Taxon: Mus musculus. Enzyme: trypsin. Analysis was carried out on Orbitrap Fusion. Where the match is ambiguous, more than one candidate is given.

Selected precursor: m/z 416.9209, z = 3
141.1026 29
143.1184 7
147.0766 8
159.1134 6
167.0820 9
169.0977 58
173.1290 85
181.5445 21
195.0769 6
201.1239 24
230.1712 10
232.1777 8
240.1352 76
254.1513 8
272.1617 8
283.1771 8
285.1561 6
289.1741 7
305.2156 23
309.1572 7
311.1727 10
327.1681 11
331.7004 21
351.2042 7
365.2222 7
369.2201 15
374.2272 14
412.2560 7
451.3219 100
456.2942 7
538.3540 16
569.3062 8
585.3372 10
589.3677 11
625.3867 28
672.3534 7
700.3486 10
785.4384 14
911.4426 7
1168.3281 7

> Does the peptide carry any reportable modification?
Yes, the peptide bears a TMTpro tag on K10.

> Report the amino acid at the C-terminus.
Lysine (K)

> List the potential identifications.
#1 SLAPAAISSK(+304.21), almost certain, 99%

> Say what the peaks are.
173.13 (a2) | 201.12 (b2) | 240.14 (int. APA) | 254.15 (b3-H2O) | 272.16 (b3) | 305.22 (tag ion) | 311.17 (int. APAA) | 351.20 (b4-H2O) | 451.32 (y1) | 538.35 (y2) | 625.39 (y3)

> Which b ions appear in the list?
b2 and b3.

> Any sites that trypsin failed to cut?
Zero.

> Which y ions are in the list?
y1, y2 and y3.

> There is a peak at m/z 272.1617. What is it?
m/z 272.1617: b3, the first 3 residues (SLA), charge 1+.